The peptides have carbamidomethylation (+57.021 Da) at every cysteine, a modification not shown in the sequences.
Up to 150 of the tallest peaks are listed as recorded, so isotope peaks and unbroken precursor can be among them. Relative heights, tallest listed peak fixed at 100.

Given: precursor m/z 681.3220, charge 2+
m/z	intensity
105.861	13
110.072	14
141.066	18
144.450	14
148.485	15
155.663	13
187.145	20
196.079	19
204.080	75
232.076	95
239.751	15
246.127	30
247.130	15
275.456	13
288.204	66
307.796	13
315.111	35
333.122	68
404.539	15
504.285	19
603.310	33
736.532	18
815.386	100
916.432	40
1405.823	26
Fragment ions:
a2: 204.080
b2: 232.076
b3-H2O: 315.111
b3: 333.122
y5: 603.310
y7: 815.386
y8: 916.432
Best match: CATITPDEARVE (0.90)
PTMs: only the fixed ones | Chemical formula: C55H92N16O22S | Calculated mass: 1360.6293 Da | Mass error: +0.1 ppm | Explained intensity: 56% | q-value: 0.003 | From protein: Isocitrate dehydrogenase [NADP], mitochondrial (Idh2, P54071) | Measured neutral mass: 1360.629 Da | Peptide ends: one end was not made by the enzyme | Stretches of unproven order: C1-A2, P6-D7, E8-E12

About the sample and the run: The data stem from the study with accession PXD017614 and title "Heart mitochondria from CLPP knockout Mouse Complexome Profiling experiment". Source species: Mus musculus. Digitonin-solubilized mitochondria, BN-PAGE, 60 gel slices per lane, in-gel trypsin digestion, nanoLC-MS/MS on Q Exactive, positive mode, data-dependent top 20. enzyme=trypsin. The data come from Q Exactive. Where isotope peaks gave a fragment's charge, it was converted to its singly charged m/z.